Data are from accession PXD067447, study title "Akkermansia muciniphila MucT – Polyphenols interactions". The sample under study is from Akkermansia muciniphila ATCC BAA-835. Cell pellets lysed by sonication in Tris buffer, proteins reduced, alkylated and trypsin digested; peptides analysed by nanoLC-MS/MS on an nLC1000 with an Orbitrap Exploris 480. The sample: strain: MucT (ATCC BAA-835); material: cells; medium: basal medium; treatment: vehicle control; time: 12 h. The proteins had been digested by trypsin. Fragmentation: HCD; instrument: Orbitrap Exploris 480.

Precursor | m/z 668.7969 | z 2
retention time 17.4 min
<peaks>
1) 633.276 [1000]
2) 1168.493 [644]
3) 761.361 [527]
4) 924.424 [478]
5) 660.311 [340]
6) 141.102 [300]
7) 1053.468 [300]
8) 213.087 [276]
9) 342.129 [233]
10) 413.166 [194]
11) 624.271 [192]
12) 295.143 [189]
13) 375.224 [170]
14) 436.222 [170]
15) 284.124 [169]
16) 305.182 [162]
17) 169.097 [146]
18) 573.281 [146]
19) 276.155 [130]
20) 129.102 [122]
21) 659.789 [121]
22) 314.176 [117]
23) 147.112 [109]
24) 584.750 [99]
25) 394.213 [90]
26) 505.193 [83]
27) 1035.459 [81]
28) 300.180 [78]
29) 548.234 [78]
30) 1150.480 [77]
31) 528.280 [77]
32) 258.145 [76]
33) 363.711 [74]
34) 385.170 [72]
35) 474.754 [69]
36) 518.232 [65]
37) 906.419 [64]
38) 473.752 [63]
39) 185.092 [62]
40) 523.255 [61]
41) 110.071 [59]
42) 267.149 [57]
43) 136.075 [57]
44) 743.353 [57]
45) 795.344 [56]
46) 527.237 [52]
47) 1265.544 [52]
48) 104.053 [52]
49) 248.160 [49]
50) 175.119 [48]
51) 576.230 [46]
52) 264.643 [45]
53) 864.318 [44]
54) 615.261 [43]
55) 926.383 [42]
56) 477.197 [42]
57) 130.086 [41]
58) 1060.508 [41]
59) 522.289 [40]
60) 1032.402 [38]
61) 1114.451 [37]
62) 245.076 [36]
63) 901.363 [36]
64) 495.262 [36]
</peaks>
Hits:
1. APDEYTSHMGTK | secure
Chemical formula: C56H85N15O21S; Monoisotopic mass: 1335.5765 Da; Error: +2.0 ppm; Bonds covered: 11 of 11; Peptide ends: one end was not made by the enzyme; Order taken from the database: none
Assignments: y1 = 147.112 | y2 = 248.160 | y3 = 305.182 | y4 = 436.222 | y5 = 573.281 | y6 = 660.311 | y7 = 761.361 | y8 = 924.424 | y9 = 1053.468 | y9(2+) = 527.237 | y10 = 1168.493 | y10(2+) = 584.750 | y11 = 1265.544 | y11(2+) = 633.276 | b2 = 169.097 | b3 = 284.124 | b4 = 413.166 | b5 = 576.230 | b8 = 901.363 | b9 = 1032.402 | y1-H2O = 129.102 | y1-NH3 = 130.086 | y7-H2O = 743.353 | y8-H2O = 906.419 | y9-H2O = 1035.459 | y9-H2O(2+) = 518.232 | y10-H2O = 1150.480 | y11-H2O(2+) = 624.271 | a2 = 141.102 | a4 = 385.170 | a5 = 548.234 | precursor-H2O(2+) = 659.789 | internal PD-CO = 185.092 | internal PD = 213.087 | internal DE = 245.076 | internal PDE = 342.129 | internal PDEY = 505.193 | immonium M = 104.053 | immonium H = 110.071 | immonium Y = 136.075